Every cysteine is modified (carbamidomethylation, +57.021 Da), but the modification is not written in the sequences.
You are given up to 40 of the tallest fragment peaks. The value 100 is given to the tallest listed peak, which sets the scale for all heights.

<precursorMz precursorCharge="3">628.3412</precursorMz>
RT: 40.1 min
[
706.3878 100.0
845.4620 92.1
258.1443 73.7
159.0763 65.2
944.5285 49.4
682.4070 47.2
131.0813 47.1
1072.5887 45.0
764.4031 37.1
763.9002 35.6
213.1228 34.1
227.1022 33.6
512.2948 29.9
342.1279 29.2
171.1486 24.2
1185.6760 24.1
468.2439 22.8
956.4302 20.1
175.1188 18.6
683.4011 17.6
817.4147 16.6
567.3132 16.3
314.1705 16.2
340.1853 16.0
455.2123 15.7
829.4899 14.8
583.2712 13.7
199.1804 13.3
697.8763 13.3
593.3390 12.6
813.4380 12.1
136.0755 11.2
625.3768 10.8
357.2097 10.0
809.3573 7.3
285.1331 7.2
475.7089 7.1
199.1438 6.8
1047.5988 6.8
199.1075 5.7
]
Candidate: SAVVDPELQVYGISHLR 99%
Modifications: none
Elemental formula: C84H135N23O26
Calculated monoisotopic mass: 1881.9949 Da
Precursor error: +3.7 ppm
Matched intensity: 81%
Organism: Nezara viridula
Measured neutral mass: 1882.002 Da
Assignments: 175.1188 is y1 | 512.2948 is y4 | 625.3768 is y5 | 845.4620 is y7 | 944.5285 is y8 | 1072.5887 is y9 | 1185.6760 is y10 | 593.3390 is y10++ | 706.3878 is y12++ | 763.9002 is y13++ | 813.4380 is y14++ | 159.0763 is b2 | 258.1443 is b3 | 357.2097 is b4 | 697.8763 is y12-NH3++ | 131.0813 is a2 | 171.1486 is internal VV-CO | 199.1075 is internal PE-CO | 199.1438 is internal VV | 227.1022 is internal PE | 314.1705 is internal VVD | 340.1853 is internal PEL | 342.1279 is internal DPE | 455.2123 is internal DPEL | 468.2439 is internal PELQ | 567.3132 is internal PELQV | 136.0755 is immonium Y | 764.4031 is y13++ isotope

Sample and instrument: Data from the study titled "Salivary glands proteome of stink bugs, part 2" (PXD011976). Organism: Nezara viridula. The sample: material: salivary glands; sex and stage: mature female; extract: soluble protein extract, trypsin digest. Cleaved with trypsin. Mass spectrometer: Q Exactive Plus.